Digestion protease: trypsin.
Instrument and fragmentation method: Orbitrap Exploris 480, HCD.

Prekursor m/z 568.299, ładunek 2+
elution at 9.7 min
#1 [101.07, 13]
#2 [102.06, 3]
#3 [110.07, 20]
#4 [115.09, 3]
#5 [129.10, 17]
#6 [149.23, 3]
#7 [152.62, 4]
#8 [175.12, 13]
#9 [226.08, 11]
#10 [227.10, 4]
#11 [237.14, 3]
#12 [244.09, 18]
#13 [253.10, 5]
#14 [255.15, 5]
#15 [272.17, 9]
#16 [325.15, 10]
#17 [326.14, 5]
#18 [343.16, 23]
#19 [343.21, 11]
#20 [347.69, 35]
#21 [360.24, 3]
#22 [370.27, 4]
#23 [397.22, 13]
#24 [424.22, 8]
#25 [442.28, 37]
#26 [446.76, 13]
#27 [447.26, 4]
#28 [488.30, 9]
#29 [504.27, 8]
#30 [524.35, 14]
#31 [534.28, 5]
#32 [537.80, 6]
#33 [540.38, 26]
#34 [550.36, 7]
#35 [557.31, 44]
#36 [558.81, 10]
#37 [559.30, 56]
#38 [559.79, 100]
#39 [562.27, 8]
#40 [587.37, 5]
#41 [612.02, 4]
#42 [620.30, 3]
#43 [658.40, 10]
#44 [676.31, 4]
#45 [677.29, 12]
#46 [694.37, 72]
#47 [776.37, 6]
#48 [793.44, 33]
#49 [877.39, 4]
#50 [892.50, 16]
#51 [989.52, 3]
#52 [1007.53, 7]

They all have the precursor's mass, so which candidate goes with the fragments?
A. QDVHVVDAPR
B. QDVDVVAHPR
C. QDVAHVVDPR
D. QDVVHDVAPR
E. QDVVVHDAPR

D; QDVVHDVAPR. b and y ions matched in the spectrum: 12 for A, 10 for B, 10 for C, 15 for D and 13 for E.

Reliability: 0.99
Annotation: 175.12 y1, 272.17 y2, 343.21 y3, 442.28 y4, 557.31 y5, 694.37 y6, 347.69 y6++, 793.44 y7, 397.22 y7++, 892.50 y8, 446.76 y8++, 1007.53 y9, 504.27 y9++, 244.09 b2, 343.16 b3, 255.15 y2-NH3, 989.52 y9-H2O, 226.08 b2-H2O, 325.15 b3-H2O, 326.14 b3-NH3, 424.22 b4-H2O, 562.27 b5-NH3, 676.31 b6-H2O, 677.29 b6-NH3, 776.37 b7-NH3, 101.07 a1, 559.30 prec-H2O++, 559.79 prec-NH3++, 237.14 int(VH), 253.10 int(HD), 110.07 immonium H